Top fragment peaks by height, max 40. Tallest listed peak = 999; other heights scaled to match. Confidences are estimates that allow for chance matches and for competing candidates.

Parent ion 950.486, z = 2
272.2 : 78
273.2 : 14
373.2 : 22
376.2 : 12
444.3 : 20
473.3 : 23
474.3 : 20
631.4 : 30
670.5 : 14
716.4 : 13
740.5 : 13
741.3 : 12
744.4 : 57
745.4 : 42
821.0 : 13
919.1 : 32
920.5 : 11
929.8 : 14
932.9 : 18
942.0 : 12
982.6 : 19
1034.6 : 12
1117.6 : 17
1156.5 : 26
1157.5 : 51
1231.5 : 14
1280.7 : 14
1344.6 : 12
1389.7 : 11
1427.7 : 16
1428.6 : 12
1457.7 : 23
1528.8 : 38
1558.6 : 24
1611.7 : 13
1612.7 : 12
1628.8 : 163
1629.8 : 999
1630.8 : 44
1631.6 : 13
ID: [TMT6plex]-LC[Carbamidomethyl]QLPFQYFSDPR
Match confidence: 90%
Also possible: none
Mods: a TMT 6/10/11-plex tag on the N-terminus and carbamidomethylation on C2; Elemental formula: C85[13C]4H131N20[15N]O23S; Share of listed intensity explained: 20%; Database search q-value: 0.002; Taxon: Homo sapiens; Precursor neutral mass: 1898.957 Da; Stretches of unproven order: L1-Q3, P5-F9, S10-D11, P12-R13
Matched peaks:
272.2  y2
474.3  y4
631.4  b3
744.4  b4
1156.5  y9
1611.7  b11-NH3
1612.7  b11-NH3 isotope
1628.8  b11

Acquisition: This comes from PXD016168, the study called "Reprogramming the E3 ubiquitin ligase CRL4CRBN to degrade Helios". Source species: Homo sapiens. Sample conditions: run type: fraction series; strain: Jurkat; material: cells; health: T-cell acute lymphoblastic leukemia cell line; time: 4 hours; tmt channels: vehicle (DMSO) x3, ALV1 1 µM, ALV2 1 µM; fraction: 5. Proteins were proteolysed with trypsin. The instrument in this experiment was Orbitrap Fusion Lumos; ions were fragmented by CID. The fragment scans are low resolution (about ±0.5 m/z).